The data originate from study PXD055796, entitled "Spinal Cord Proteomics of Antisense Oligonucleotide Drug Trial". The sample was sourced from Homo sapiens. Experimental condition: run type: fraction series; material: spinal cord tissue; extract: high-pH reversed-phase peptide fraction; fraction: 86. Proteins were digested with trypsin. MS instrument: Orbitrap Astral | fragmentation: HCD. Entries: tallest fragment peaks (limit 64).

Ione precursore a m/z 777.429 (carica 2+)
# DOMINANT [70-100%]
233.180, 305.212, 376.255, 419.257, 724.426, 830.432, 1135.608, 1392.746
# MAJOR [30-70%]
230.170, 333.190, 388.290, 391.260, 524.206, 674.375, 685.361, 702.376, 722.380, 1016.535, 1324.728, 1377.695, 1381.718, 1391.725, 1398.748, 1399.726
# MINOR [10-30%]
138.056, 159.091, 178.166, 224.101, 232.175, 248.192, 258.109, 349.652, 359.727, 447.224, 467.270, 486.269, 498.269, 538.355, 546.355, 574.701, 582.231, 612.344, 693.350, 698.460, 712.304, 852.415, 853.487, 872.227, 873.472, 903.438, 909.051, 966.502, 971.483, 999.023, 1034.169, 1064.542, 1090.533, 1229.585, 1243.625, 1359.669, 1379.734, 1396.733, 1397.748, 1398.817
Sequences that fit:
* (tmtpro)-NGPEQWSK(tmtpro) (prob. 0.90)
Modified residues: a TMTpro tag on the N-terminus and a TMTpro tag on K8
Calculated mass: 1552.8495 Da
Bond coverage: 4 of 7
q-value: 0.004
Organism: Homo sapiens
Neutral mass: 1552.843 Da
Order not shown by the fragments: G2-E4, S7-K8
What each peak is: 159.091 -> imm W, 305.212 -> whole tag, 391.260 -> a1, 419.257 -> b1, 538.355 -> y2, 702.376 -> b4, 724.426 -> y3, 830.432 -> b5, 1135.608 -> y7